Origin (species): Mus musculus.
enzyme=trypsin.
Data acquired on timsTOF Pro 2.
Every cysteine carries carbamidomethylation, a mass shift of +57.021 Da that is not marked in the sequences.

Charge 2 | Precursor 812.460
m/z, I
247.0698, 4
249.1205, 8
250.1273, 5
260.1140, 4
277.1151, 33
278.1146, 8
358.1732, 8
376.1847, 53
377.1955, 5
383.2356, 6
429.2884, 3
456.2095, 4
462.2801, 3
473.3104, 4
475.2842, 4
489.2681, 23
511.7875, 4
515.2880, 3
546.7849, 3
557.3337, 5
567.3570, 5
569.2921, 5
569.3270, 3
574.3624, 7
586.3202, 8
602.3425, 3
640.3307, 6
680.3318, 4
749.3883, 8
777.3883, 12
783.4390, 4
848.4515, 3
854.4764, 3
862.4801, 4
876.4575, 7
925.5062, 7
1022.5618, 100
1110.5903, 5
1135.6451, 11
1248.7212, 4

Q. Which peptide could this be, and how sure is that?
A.
#1 EFVLLPAASELAHVK: very high, 99%

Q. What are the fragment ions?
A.
- 383.2356: y3 +HVK
- 567.3570: y5 +LA
- 783.4390: y7 +SE
- 854.4764: y8 +A
- 925.5062: y9 +A
- 1022.5618: y10 +P
- 511.7875: y10++
- 1135.6451: y11 +L
- 1248.7212: y12 +L
- 277.1151: b2 +EF
- 376.1847: b3 +V
- 489.2681: b4 +L
- 358.1732: b3-H2O
- 249.1205: a2
- 456.2095: int PAASE
- 473.3104: int FVLL
- 569.2921: int PAASEL

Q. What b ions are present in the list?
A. b2, b3 and b4.